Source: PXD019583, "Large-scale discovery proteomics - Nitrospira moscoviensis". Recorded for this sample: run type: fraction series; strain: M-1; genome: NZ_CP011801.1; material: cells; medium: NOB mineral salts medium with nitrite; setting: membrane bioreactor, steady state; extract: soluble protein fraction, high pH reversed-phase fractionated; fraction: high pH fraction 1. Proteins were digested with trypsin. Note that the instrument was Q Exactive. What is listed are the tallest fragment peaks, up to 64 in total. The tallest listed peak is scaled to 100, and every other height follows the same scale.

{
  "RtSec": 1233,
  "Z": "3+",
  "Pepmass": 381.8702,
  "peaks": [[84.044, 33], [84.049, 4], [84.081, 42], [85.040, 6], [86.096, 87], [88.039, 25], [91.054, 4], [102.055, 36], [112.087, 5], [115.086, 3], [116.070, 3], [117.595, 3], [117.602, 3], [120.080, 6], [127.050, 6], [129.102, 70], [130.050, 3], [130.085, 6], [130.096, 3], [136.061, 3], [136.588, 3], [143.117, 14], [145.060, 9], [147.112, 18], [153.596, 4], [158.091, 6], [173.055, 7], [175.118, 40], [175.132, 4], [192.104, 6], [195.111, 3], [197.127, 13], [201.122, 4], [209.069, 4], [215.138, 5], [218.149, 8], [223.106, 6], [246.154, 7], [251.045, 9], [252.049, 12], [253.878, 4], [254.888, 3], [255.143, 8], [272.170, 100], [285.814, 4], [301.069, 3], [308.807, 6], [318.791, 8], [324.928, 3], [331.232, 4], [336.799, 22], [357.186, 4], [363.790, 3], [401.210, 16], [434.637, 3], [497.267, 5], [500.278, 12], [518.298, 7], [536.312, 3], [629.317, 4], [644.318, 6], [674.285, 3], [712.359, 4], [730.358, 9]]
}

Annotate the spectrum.
y1 +R (175.118), y2 +P (272.170), y2++ (136.588), y3 +E (401.210), y4 +V (500.278), y5 +E (629.317), y6 +T (730.358), b2 +DG (173.055), b6 (644.318), y1-NH3 (158.091), y2-NH3 (255.143), y3-H2O++ (192.104), y6-H2O (712.359), b5-H2O (497.267), a1 (88.039), a2 (145.060), imm E-H2O (84.044), imm K-NH3 (84.081), imm L/I (86.096), imm E (102.055), imm R-NH3 (112.087)

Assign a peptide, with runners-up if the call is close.
DGLKTEVEPR 99%

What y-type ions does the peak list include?
y1, y2, y3, y4, y5 and y6.